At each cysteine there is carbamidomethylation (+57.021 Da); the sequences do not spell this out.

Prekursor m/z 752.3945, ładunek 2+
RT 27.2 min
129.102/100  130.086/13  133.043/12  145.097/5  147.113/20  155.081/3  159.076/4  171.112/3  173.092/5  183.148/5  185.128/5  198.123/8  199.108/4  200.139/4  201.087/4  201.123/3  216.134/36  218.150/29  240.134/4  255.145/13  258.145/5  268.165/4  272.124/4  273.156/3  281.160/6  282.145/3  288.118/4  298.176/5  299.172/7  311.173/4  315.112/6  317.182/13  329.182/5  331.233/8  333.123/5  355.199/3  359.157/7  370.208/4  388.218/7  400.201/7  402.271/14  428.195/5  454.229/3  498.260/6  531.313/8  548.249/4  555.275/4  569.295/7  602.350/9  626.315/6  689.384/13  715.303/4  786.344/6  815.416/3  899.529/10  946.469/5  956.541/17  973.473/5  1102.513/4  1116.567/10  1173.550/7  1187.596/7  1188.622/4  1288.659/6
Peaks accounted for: 147.113 y1+ +K; 218.150 y2+ +A; 331.233 y3+ +L; 402.271 y4+ +A; 531.313 y5+ +E; 602.350 y6+ +A; 689.384 y7+ +S; 956.541 y10+ +GPL; 1116.567 y11+ +C; 1288.659 y13+ +TA; 216.134 b2+ +SK; 317.182 b3+ +T; 388.218 b4+ +A; 548.249 b5+ +C; 973.473 b10+; 1102.513 b11+ +E; 1173.550 b12+ +A; 129.102 y1-H2O+; 130.086 y1-NH3+; 200.139 y2-H2O+; 201.123 y2-NH3+; 198.123 b2-H2O+; 199.108 b2-NH3+; 299.172 b3-H2O+; 370.208 b4-H2O+; 145.097 int TA-CO; 155.081 int GP; 159.076 int SA; 173.092 int TA; 185.128 int AL; 201.087 int AE; 268.165 int GPL; 272.124 int AEA; 288.118 int SAE; 298.176 int PLS; 315.112 int CGP; 333.123 int TAC; 355.199 int GPLS; 359.157 int SAEA; 428.195 int CGPL; 569.295 int PLSAEA; 133.043 imm. C(cam)
Putative IDs:
1. SKTACGPLSAEALAK [secure]
Modifications: only the fixed ones | Chemical formula: C63H110N18O22S | Monoisotopic mass: 1502.7763 Da | Cleavages seen: 11 of 14 | Precursor neutral mass: 1502.774 Da

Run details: MS/MS fragmentation: HCD. Origin: chemical peptide synthesis.